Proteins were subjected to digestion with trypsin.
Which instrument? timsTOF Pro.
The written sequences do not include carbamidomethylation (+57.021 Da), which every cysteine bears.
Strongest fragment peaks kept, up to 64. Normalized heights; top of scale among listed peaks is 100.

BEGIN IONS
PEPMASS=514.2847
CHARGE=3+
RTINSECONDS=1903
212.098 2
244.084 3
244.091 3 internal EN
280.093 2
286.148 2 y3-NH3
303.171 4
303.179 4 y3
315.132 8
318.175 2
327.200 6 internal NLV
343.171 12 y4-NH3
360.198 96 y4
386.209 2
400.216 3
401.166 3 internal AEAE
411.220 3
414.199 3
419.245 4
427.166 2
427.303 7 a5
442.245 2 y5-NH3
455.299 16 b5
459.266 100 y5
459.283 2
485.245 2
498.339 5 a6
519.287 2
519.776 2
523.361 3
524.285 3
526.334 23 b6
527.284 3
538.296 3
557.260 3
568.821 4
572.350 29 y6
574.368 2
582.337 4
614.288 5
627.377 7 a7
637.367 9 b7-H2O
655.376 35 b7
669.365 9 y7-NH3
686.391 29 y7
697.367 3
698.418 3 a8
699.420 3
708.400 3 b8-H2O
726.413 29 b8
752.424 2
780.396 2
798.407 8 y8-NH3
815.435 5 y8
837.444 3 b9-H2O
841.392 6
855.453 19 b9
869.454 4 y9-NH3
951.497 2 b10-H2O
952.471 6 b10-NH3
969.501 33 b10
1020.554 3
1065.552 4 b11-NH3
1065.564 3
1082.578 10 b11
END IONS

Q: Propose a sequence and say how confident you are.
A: KLGGVAEAENLVGGAR (prob. 0.99)

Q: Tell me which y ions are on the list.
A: y3, y4, y5, y6, y7 and y8.

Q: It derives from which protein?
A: histidine kinase (CCNA_01846, A0A0H3C988), residues 417 to 432.